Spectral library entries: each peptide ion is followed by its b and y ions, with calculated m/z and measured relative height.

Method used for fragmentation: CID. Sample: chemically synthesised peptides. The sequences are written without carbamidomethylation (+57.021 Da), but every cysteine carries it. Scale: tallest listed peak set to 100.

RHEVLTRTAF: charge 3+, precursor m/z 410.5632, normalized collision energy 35
147.59	5	b2^2+
166.09	35	y1
212.11	15	b3^2+
237.12	4	y2
247.64	38	y4^2+
261.64	44	b4^2+
294.17	17	b2
298.16	3	y5^2+
318.18	22	b5^2+
338.17	2	y3
354.71	13	y6^2+
368.71	4	b6^2+
404.24	100	y7^2+
423.21	25	b3
446.76	5	b7^2+
468.76	3	y8^2+
494.27	10	y4
497.28	3	b8^2+
522.28	36	b4
532.80	76	b9^2+
537.29	1	y9^2+
595.32	44	y5
635.36	5	b5
708.40	36	y6
807.47	3	y7

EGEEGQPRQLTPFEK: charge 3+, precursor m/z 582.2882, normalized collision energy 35
509.79	2	y8^2+
520.28	7	y4
558.31	100	y9^2+
613.29	3	b11^2+
621.32	6	y5
622.34	8	y10^2+
650.85	25	y11^2+
715.38	12	y12^2+
734.41	2	y6
779.90	2	y13^2+
808.41	1	y14^2+
862.47	3	y7

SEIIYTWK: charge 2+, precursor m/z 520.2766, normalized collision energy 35
217.08	42	b2
330.17	27	b3
333.19	4	y2
412.24	9	y6^2+
434.24	10	y3
443.25	18	b4
597.30	41	y4
606.31	5	b5
707.36	2	b6
710.39	64	y5
823.47	100	y6
893.44	2	b7

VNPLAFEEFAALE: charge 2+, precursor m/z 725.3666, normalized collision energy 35
261.14	4	y2
332.18	5	y3
403.22	4	y4
424.26	5	b4
495.29	17	b5
550.29	6	y5
642.36	93	b6
679.33	21	y6
771.40	22	b7
808.37	100	y7
900.45	7	b8
955.44	26	y8
1026.48	10	y9
1047.51	10	b9
1118.55	30	b10
1189.59	18	b11
1236.61	1	y11
1302.67	9	b12

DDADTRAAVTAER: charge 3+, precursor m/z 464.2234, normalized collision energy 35
175.12	17	y1
231.06	27	b2
238.63	14	y4^2+
288.16	18	y5^2+
302.10	10	b3
304.16	11	y2
323.68	4	y6^2+
337.64	4	b6^2+
359.20	11	y7^2+
373.16	13	b7^2+
375.20	31	y3
408.68	62	b8^2+
417.13	13	b4
437.25	14	y8^2+
458.21	30	b9^2+
476.25	73	y4
487.77	40	y9^2+
508.74	17	b10^2+
518.17	5	b5
544.25	6	b11^2+
545.29	75	y10^2+
575.31	43	y5
580.80	100	y11^2+
608.78	4	b12^2+
638.32	8	y12^2+
646.35	5	y6
674.27	4	b6
717.39	3	y7
745.31	6	b7
816.35	17	b8
915.42	5	b9

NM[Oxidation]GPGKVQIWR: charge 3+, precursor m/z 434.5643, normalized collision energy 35
181.10	6	y2^2+
262.09	13	b2
301.14	1	b6^2+
319.11	2	b3
351.21	2	y5^2+
361.20	2	y2
414.71	2	b8^2+
443.77	1	y7^2+
474.28	5	y3
492.29	17	y8^2+
520.80	100	y9^2+
594.32	2	y10^2+
601.28	1	b6
602.34	3	y4
701.41	1	y5

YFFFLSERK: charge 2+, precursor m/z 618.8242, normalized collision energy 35
303.21	22	y2
311.14	46	b2
390.22	4	y6^2+
432.26	9	y3
458.21	28	b3
463.76	92	y7^2+
519.29	63	y4
537.29	32	y8^2+
545.77	1	b8^2+
605.28	7	b4
632.37	58	y5
718.36	6	b5
779.44	80	y6
805.39	2	b6
926.51	100	y7
934.43	5	b7
1073.58	3	y8
1090.54	13	b8

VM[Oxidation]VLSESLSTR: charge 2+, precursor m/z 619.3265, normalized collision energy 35
175.12	1	y1
247.11	38	b2
276.17	6	y2
282.16	7	y5^2+
346.18	46	b3
363.20	24	y3
446.74	3	y8^2+
459.26	22	b4
476.28	13	y4
496.27	4	y9^2+
546.30	11	b5
563.31	30	y5
569.79	18	y10^2+
675.34	10	b6
692.36	32	y6
762.37	8	b7
779.39	100	y7
875.45	8	b8
892.47	72	y8
962.49	3	b9
991.54	95	y9
1063.53	3	b10

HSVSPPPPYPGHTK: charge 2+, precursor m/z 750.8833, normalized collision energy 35
225.10	5	b2
248.16	2	y2
324.17	6	b3
385.22	1	y3
411.20	22	b4
448.73	2	y8^2+
497.26	2	y9^2+
508.25	2	b5
539.29	20	y5
545.79	14	y10^2+
589.30	2	y11^2+
605.30	2	b6
627.31	4	b12^2+
677.83	9	b13^2+
682.35	5	y13^2+
702.36	2	y6
799.41	3	y7
896.46	8	y8
962.47	22	b9
993.52	20	y9
1090.57	100	y10
1116.55	1	b11
1177.60	35	y11
1253.61	2	b12
1276.67	19	y12
1363.70	4	y13

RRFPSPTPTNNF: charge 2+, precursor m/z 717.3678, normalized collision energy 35
280.13	1	y2
313.21	6	b2
394.17	1	y3
421.74	3	b7^2+
460.28	3	b3
470.26	2	b8^2+
520.79	4	b9^2+
557.33	5	b4
577.81	10	b10^2+
592.27	23	y5
634.83	15	b11^2+
639.32	2	y11^2+
644.36	100	b5
693.32	6	y6
790.37	4	y7
842.46	1	b7
974.46	7	y9
1121.53	5	y10
1277.63	4	y11

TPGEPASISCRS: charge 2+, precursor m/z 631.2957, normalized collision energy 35
199.11	2	b2
256.13	4	b3
385.17	28	b4
439.21	18	y8^2+
509.21	6	y4
532.25	2	y10^2+
553.26	2	b6
578.77	7	b11^2+
580.77	16	y11^2+
622.30	7	y5
709.33	7	y6
780.37	3	y7
877.42	100	y8
1006.46	2	y9
1063.48	8	y10

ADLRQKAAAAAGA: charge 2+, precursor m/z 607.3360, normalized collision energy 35
392.23	2	b7^2+
427.75	4	b8^2+
456.26	3	b4
463.26	7	b9^2+
498.78	11	b10^2+
502.26	2	y7
514.30	100	y11^2+
534.30	10	b11^2+
562.81	6	b12^2+
571.82	2	y12^2+
584.32	2	b5
712.41	4	b6
783.45	4	b7
854.48	4	b8
925.52	4	b9
996.56	1	b10

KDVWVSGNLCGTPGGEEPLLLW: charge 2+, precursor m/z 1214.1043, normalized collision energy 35
343.20	1	b3
529.28	5	b4
544.35	1	y4
628.35	16	b5
641.40	20	y5
659.32	2	b12^2+
715.38	5	b6
736.35	1	b14^2+
770.44	6	y6
772.40	3	b7
829.39	1	b16^2+
886.44	6	b8
893.91	3	b17^2+
899.49	1	y7
942.43	1	b18^2+
956.51	4	y8
998.98	12	b19^2+
999.53	17	b9
1013.53	4	y9
1055.52	32	b20^2+
1110.58	100	y10
1112.06	86	b21^2+
1159.56	25	b10
1216.58	1	b11
1268.65	11	y12
1317.63	89	b12
1414.68	2	b13
1428.68	10	y13
1471.70	4	b14
1528.72	3	b15
1541.77	4	y14
1655.81	3	y15
1657.76	8	b16
1712.83	5	y16
1786.81	35	b17
1799.86	16	y17
1883.86	2	b18
1898.93	2	y18
1996.94	4	b19

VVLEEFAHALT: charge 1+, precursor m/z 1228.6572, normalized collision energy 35
441.25	3	y4
512.28	2	y5
659.35	3	y6
717.38	2	b6
788.39	9	y7
917.44	2	y8
925.48	31	b8
996.51	90	b9
1030.52	4	y9
1109.60	100	b10